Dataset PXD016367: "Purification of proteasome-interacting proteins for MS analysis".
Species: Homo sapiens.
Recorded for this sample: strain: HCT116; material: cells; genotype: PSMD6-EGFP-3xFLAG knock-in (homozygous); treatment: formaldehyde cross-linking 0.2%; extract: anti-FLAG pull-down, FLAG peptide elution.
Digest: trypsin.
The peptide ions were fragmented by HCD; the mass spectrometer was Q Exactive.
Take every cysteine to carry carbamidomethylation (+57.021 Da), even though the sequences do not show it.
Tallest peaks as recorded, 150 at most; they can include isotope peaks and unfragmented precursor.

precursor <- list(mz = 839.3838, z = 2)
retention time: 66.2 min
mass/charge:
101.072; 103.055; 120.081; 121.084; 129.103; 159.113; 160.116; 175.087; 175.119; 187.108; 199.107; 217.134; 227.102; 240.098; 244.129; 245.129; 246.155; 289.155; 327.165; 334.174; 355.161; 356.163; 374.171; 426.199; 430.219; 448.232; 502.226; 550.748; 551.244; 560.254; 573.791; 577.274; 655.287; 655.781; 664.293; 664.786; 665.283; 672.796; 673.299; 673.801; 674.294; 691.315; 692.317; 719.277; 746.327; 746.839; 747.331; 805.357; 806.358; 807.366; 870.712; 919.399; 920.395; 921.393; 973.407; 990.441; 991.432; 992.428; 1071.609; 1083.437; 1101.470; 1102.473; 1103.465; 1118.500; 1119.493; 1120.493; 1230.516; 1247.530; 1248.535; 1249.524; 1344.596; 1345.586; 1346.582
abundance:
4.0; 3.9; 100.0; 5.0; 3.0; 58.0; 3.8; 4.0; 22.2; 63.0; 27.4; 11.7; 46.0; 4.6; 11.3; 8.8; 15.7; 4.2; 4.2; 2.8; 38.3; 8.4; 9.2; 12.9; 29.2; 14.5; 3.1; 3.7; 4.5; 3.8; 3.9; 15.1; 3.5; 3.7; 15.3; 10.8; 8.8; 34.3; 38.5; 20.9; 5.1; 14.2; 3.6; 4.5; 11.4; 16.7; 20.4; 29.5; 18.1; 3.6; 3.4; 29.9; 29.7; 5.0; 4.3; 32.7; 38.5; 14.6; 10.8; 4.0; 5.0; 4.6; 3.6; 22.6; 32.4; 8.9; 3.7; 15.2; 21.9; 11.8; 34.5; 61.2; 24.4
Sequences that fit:
  SVFPEQANNNEW[+15.9949]AR (very likely)
Molecular formula: C72H104N22O25; Mass error: -0.7 ppm; Share of listed intensity explained: 72%; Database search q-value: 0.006; Protein's organism: Homo sapiens; Stretches of unproven order: S1-V2
Assignments:
| m/z | ion |
|---|---|
| 101.072 | imm(Q) |
| 120.081 | imm(F) |
| 121.084 | imm(F)+i |
| 159.113 | a2 |
| 160.116 | a2+i |
| 175.119 | y1 |
| 187.108 | b2 |
| 199.107 | internal PE-CO |
| 217.134 | internal FP-CO |
| 227.102 | internal PE |
| 245.129 | internal FP |
| 246.155 | y2 |
| 334.174 | b3 |
| 355.161 | internal PEQ |
| 356.163 | internal PEQ+i |
| 374.171 | internal FPE |
| 426.199 | internal PEQA |
| 430.219 | y3-H2O |
| 448.232 | y3 |
| 502.226 | internal FPEQ |
| 550.748 | y9-H2O²⁺ |
| 551.244 | y9-NH3²⁺ |
| 560.254 | y4-NH3 |
| 577.274 | y4 |
| 664.293 | y11-NH3²⁺ |
| 672.796 | y11²⁺ |
| 673.299 | y5-H2O |
| 674.294 | y5-NH3 |
| 691.315 | y5 |
| 692.317 | y5+i |
| 746.327 | y12²⁺ |
| 805.357 | y6 |
| 806.358 | y6+i |
| 807.366 | y6+2i |
| 919.399 | y7 |
| 920.395 | y7+i |
| 921.393 | y7+2i |
| 973.407 | y8-NH3 |
| 990.441 | y8 |
| 1101.470 | y9-NH3 |
| 1102.473 | y9-NH3+i |
| 1118.500 | y9 |
| 1230.516 | b11 |
| 1247.530 | y10 |
| 1248.535 | y10+i |
| 1344.596 | y11 |